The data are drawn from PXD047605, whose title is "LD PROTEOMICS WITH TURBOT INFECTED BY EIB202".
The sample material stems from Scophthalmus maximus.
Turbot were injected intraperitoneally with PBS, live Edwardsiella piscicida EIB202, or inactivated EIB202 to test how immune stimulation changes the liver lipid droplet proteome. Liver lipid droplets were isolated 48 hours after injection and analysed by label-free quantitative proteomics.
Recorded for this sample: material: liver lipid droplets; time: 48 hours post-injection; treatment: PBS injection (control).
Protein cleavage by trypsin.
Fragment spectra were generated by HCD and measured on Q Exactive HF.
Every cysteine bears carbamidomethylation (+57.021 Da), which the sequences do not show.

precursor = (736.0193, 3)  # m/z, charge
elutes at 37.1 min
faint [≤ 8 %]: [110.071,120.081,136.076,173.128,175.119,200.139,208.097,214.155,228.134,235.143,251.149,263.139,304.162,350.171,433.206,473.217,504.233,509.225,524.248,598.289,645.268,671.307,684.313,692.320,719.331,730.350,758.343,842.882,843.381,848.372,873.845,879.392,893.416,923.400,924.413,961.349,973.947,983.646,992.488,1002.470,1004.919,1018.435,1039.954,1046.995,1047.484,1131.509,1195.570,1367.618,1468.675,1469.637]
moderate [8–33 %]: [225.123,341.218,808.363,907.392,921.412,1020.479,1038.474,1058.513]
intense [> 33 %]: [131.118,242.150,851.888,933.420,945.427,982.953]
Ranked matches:
#1 LQVYSFTGDHLPESQAEER | almost certain
Modifications: none
Elemental formula: C96H144N26O34
Monoisotopic mass: 2205.0338 Da
Precursor mass error: +1.0 ppm
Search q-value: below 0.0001
Order taken from the database: L1-Q2, G8-D9, S14-A16
Explained peaks: {"b2": 242.150, "y8": 945.427, "y17^2": 982.953, "y16^2": 933.420, "y15^2": 851.888, "b2-17": 225.123, "b3": 341.218, "y14^2": 808.363, "y9": 1058.513, "y18-17^2": 1038.474, "imm(Y)": 136.076, "y2": 304.162, "y6": 719.331, "y17-18^2": 973.947, "y10": 1195.570, "a2": 214.155, "y16-18^2": 924.413, "y1": 175.119, "y12": 1367.618, "y12^2": 684.313, "y8^2": 473.217, "int. VY-28": 235.143, "y10^2": 598.289, "int. QV-28": 200.139, "imm(H)": 110.071, "y7": 848.372, "y13": 1468.675, "y3": 433.206, "y15-18^2 13C": 843.381, "int. VY": 263.139, "precursor-17^3": 730.350, "int. QV": 228.134, "int. HL": 251.149, "imm(F)": 120.081, "y15-18^2": 842.882, "b10-17": 1131.509, "int. VYS": 350.171}